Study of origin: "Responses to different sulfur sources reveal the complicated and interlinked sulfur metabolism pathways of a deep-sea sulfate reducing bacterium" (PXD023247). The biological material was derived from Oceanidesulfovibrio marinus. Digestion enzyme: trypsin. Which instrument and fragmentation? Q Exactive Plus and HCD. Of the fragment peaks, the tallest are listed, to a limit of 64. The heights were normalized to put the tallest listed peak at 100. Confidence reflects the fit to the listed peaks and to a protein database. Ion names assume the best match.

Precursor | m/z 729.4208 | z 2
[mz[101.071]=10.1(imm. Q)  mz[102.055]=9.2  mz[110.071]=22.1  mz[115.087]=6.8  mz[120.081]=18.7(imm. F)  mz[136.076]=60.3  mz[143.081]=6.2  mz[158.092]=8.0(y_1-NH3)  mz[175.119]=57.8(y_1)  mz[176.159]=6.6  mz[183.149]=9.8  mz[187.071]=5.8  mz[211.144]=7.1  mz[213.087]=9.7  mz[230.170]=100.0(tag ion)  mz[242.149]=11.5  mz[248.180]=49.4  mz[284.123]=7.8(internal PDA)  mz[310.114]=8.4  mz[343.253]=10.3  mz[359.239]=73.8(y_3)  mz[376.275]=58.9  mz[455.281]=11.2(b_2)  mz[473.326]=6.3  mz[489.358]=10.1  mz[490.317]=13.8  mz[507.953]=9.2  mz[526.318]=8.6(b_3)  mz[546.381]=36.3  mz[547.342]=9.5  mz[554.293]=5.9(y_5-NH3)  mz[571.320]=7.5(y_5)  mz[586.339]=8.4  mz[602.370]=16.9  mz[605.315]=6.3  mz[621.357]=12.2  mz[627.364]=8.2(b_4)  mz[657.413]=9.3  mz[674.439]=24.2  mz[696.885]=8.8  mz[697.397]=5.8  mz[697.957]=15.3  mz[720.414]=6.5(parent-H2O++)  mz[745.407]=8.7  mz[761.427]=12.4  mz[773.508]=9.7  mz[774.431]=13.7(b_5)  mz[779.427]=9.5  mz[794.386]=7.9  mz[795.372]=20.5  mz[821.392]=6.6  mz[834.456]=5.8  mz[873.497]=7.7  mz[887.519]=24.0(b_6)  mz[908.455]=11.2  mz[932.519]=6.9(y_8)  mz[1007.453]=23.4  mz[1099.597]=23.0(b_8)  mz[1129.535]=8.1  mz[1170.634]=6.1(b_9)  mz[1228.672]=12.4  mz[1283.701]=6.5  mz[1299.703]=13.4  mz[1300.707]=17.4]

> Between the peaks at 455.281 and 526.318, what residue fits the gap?
Between the peaks lies a gap of 71.037, matching alanine (A), for which the residue mass is 71.037.

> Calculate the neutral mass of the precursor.
Evaluating 2 × (m/z − 1.00728) gives 1456.827 Da.

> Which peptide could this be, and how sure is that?
[TMT6plex]-PQATFLPDALR, probability 99%

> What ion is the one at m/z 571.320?
At m/z 571.320: y_5, corresponding to the last 5 residues (PDALR), charge 1+.

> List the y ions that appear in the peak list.
y1, y3, y5 and y8.

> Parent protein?
Thioredoxin reductase (trxB, A0A6P1ZID3), residues 240 to 250.

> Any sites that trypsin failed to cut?
No missed cleavages.